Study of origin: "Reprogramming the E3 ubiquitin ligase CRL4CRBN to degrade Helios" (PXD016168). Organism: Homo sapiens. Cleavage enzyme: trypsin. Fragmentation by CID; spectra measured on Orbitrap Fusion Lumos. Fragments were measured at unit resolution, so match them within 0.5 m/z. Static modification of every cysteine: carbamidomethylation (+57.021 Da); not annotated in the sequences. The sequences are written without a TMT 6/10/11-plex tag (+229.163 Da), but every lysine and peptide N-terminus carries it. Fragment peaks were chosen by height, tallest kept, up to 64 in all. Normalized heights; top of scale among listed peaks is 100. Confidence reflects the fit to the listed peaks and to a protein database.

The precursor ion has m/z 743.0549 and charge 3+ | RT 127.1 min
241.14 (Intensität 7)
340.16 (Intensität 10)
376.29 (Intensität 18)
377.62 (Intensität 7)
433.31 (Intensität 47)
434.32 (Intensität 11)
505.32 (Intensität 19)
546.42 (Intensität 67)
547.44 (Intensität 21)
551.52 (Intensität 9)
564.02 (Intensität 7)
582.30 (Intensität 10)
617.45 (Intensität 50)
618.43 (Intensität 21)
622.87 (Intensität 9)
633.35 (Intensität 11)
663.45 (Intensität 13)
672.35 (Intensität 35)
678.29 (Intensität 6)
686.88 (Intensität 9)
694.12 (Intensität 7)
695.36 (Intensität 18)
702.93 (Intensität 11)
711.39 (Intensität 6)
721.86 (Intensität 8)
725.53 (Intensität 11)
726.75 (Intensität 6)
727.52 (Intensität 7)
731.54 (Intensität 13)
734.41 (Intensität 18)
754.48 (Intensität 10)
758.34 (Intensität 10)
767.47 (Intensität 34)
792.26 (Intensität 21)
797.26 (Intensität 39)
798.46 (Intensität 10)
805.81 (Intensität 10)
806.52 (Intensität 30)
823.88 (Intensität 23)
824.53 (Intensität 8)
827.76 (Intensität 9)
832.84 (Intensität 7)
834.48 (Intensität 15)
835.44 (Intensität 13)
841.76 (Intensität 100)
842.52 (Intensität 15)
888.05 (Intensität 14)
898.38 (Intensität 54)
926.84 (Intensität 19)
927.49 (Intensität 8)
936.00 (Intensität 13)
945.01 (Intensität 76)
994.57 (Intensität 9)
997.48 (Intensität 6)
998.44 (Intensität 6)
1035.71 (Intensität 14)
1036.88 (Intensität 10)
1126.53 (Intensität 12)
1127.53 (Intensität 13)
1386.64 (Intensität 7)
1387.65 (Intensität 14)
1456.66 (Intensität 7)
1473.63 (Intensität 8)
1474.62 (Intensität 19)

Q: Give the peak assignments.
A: 376.29 is y1 +K, 433.31 is y2 +G, 546.42 is y3 +I, 617.45 is y4 +A, 754.48 is y5 +H, 377.62 is y5++, 551.52 is y8++ +MES, 834.48 is b5, 997.48 is b6 +Y, 1126.53 is b7 +E, 564.02 is b7++, 1386.64 is b9 +ME, 694.12 is b9++, 1473.63 is b10 +S, 805.81 is b11++ +H, 841.76 is b12++ +A, 898.38 is b13++ +I, 824.53 is y6-NH3, 1456.66 is b10-NH3, 434.32 is y2 isotope, 547.44 is y3 isotope, 618.43 is y4 isotope

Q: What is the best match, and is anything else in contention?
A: QETFVYEMESHAIGK (prob. 99%)

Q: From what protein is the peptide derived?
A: snRNA-activating protein complex subunit 3 (SNAPC3, Q92966), residues 152 to 166.

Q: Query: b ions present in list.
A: b5, b6, b7, b9, b10, b11, b12 and b13.